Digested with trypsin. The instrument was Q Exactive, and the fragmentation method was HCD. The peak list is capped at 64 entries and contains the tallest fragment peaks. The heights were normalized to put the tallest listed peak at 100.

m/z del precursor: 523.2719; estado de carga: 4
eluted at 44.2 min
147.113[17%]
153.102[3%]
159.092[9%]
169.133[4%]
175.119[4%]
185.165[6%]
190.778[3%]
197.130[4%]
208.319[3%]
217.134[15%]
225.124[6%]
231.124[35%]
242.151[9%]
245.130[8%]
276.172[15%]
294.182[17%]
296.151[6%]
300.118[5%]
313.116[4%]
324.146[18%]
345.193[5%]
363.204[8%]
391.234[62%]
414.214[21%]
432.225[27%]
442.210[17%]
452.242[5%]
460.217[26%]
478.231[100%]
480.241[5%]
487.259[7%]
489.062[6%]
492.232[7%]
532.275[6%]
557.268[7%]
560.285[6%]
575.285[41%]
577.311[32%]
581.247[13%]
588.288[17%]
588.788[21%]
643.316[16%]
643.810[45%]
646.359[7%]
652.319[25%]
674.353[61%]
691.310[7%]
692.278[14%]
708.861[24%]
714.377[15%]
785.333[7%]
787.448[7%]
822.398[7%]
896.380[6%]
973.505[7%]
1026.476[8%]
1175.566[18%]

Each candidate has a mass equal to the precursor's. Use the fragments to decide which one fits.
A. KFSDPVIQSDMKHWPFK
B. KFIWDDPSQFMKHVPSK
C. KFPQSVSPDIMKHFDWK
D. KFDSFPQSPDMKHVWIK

Answer: A, KFSDPVIQSDMKHWPFK.

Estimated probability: 99%
Assigned peaks: y1 = 147.113 | y2 = 294.182 | y3 = 391.234 | y4 = 577.311 | y5 = 714.377 | y7 = 973.505 | y7²⁺ = 487.259 | y9 = 1175.566 | y9²⁺ = 588.288 | y10²⁺ = 652.319 | y11²⁺ = 708.861 | b2 = 276.172 | b3 = 363.204 | b4 = 478.231 | b5 = 575.285 | b6 = 674.353 | y4-NH3 = 560.285 | y10-H2O²⁺ = 643.316 | y10-NH3²⁺ = 643.810 | b3-H2O = 345.193 | b4-H2O = 460.217 | a6 = 646.359 | internal-PV-CO = 169.133 | internal-PV = 197.130 | internal-PF-CO = 217.134 | internal-IQ = 242.151 | internal-PF = 245.130 | internal-HW-CO = 296.151 | internal-SDP = 300.118 | internal-HW = 324.146 | internal-KHW = 452.242 | W immonium = 159.092 | y9²⁺ 13C = 588.788